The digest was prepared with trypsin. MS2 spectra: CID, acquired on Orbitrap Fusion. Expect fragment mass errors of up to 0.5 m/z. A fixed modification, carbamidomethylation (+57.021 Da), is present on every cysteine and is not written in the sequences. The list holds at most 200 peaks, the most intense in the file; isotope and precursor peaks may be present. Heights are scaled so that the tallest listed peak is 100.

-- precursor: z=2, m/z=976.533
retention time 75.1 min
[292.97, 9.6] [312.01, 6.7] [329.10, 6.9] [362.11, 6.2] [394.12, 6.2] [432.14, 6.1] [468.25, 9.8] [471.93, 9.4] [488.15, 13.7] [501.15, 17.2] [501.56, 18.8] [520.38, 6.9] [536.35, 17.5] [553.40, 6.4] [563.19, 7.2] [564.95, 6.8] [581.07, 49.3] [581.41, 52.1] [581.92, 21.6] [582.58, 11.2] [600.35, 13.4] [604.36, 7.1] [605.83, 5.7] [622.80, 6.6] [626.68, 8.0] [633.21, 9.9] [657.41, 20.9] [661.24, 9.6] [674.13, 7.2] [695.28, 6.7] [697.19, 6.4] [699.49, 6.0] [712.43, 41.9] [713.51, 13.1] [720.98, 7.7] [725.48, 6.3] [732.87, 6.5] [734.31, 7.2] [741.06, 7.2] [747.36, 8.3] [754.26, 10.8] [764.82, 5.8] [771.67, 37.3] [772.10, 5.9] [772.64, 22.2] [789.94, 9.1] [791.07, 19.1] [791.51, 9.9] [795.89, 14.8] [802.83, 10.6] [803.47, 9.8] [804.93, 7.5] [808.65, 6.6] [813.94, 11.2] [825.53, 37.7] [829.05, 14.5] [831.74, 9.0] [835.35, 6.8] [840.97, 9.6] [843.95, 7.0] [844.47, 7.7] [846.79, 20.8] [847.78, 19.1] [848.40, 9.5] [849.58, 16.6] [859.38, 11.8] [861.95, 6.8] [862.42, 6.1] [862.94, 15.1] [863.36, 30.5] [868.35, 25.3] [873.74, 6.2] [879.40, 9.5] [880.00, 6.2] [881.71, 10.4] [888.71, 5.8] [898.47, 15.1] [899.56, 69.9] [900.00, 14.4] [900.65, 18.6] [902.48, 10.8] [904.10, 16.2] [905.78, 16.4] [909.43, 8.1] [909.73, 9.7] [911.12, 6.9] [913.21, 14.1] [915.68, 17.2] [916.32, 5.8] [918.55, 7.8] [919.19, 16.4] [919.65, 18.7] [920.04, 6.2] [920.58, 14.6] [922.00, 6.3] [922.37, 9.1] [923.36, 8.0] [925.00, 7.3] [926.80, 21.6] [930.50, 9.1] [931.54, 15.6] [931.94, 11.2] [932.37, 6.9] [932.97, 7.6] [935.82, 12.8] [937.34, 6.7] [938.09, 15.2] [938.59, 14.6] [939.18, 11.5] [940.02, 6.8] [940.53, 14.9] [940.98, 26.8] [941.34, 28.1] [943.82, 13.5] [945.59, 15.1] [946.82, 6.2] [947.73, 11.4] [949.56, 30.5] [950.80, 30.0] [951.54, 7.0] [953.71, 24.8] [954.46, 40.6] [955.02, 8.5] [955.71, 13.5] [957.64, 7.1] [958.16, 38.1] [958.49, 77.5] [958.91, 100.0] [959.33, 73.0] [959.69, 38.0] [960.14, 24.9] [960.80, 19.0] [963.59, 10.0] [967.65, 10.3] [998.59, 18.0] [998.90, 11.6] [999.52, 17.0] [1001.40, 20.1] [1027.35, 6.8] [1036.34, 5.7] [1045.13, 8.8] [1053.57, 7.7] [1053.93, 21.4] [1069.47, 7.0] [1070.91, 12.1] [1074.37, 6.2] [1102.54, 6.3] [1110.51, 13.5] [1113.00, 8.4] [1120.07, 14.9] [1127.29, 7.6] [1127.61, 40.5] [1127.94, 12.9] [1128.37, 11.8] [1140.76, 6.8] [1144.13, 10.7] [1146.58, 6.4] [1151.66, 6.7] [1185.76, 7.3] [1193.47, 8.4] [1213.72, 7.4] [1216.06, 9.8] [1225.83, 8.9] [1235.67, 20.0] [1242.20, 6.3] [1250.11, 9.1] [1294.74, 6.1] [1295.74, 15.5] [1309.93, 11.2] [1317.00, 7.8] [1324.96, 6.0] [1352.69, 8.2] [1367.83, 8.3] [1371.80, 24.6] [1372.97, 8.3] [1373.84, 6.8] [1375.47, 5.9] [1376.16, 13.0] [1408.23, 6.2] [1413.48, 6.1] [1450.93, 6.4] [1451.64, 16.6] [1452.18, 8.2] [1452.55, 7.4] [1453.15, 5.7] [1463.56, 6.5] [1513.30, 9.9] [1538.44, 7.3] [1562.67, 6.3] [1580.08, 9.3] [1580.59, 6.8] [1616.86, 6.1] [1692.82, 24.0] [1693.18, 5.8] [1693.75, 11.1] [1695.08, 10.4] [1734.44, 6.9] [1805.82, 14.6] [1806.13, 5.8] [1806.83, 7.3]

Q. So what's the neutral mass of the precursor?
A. By the relation M = (m/z − 1.00728) × 2, M is 1951.051 Da.

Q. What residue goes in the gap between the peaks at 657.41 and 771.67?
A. The two peaks differ by 114.26; this matches asparagine (N), residue mass 114.04.

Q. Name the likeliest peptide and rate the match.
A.
- [-17.0265]-QLENIMLEVQNGVQLLK 0.99

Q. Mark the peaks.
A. 468.25 (b4), 501.56 (y4), 553.40 (a5), 563.19 (b5-H2O), 581.41 (b5), 600.35 (y5), 657.41 (y6), 695.28 (b6-NH3), 712.43 (b6), 713.51 (b6 isotope), 771.67 (y7), 825.53 (b7), 899.56 (y8), 954.46 (b8), 967.65 (prec-H2O²⁺), 998.59 (y9), 1053.57 (b9), 1127.61 (y10), 1295.74 (b11), 1352.69 (b12), 1371.80 (y12), 1372.97 (y12 isotope), 1451.64 (b13), 1692.82 (b15), 1805.82 (b16)

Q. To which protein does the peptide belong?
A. AT5G14540 protein (At5g14540, B9DHK3), residues 186 to 202; it is shared, with other genes numbering 2.

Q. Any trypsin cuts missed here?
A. Zero missed sites.

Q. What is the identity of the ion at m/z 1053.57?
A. m/z 1053.57 is identified as b9, representing the first 9 residues (QLENIMLEV), charge 1+.

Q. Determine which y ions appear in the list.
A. y4, y5, y6, y7, y8, y9, y10 and y12.